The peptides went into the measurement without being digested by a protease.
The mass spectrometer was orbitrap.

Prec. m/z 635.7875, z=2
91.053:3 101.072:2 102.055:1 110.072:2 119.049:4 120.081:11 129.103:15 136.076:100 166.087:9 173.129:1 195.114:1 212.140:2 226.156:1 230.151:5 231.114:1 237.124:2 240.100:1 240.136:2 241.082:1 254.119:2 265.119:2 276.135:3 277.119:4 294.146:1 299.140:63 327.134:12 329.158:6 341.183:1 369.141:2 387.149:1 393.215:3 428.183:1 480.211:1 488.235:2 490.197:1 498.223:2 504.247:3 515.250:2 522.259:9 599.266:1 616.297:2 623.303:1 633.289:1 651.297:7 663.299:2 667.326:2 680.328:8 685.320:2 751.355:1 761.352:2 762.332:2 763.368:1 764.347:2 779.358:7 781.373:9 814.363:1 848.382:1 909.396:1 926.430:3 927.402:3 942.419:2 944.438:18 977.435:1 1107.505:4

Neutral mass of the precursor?
Subtract 1.00728 from the m/z and multiply the result by 2: 1269.560 Da.

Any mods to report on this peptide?
The answer is no.

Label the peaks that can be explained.
y1 = 166.087, y2 = 294.146, y5 = 680.328, y6 = 781.373, y7 = 944.438, y8 = 1107.505, b2 = 327.134, b3 = 490.197, b6 = 848.382, b7 = 977.435, y2-H2O = 276.135, y2-NH3 = 277.119, y5-NH3 = 663.299, y6-H2O = 763.368, y6-NH3 = 764.347, y7-H2O = 926.430, y7-NH3 = 927.402, b7-H2O(2+) = 480.211, a2 = 299.140, int(TK-H2O) = 212.140, int(TK) = 230.151, int(YT-CO) = 237.124, int(YT) = 265.119, int(EEQ-H2O) = 369.141, int(EEQ) = 387.149, int(YTK) = 393.215, int(YYT) = 428.183, int(TKEE) = 488.235, int(KEEQ) = 515.250, int(YTKE) = 522.259, imm Q = 101.072, imm E = 102.055, imm F = 120.081, imm Y = 136.076

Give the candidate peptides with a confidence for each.
YYYTKEEQF, confident, 99%